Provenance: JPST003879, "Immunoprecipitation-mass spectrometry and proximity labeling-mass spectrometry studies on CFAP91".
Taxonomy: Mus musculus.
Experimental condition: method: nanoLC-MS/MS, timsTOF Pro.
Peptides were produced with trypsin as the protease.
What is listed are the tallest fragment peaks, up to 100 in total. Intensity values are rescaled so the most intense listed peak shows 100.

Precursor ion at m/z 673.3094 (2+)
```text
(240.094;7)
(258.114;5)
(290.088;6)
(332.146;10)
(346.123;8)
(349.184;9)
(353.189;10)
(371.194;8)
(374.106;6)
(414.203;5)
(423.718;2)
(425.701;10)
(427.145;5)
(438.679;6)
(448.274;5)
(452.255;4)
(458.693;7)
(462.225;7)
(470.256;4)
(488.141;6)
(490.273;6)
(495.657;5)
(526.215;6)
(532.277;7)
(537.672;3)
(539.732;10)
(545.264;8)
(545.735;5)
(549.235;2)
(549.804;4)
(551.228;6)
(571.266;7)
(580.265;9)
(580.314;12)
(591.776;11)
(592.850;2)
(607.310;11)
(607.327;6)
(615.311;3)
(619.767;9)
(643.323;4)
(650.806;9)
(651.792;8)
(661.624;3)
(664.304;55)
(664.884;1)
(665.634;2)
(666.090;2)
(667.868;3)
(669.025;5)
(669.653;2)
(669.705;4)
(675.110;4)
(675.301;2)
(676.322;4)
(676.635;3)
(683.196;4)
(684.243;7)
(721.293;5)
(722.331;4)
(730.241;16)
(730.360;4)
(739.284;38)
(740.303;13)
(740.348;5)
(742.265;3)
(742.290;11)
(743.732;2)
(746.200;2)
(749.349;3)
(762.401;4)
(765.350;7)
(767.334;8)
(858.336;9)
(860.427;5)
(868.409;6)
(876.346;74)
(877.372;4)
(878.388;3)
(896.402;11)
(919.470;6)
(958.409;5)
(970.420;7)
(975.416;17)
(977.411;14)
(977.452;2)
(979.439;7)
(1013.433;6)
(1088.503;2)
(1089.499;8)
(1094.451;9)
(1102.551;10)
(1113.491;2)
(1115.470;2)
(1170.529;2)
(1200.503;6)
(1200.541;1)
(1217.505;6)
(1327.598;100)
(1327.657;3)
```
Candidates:
1) (+57.02)-EALVHC(+57.02)ETDSK 0.45
2) E(+57.02)ALVHC(+57.02)ETDSK 0.40
Protein: Tetratricopeptide repeat protein 21B (Ttc21b, Q0HA38); Position in protein: 908-918; Species: Mus musculus; Measured neutral mass: 1344.604 Da
Annotated peaks, assuming the first: 240.09 b2-H2O, 332.15 y3-NH3, 346.12 int(ETD), 371.19 b3, 438.68 y7++, 452.26 b4-H2O, 470.26 b4, 571.27 y10-H2O++, 580.27 y10++, 607.33 b5, 664.30 parent-H2O++, 721.29 y6-H2O, 739.28 y6, 749.35 b6-H2O, 858.34 y7-H2O, 876.35 y7, 878.39 b7-H2O, 896.40 b7, 958.41 y8-NH3, 975.42 y8, 979.44 b8-H2O, 1088.50 y9, 1094.45 b9-H2O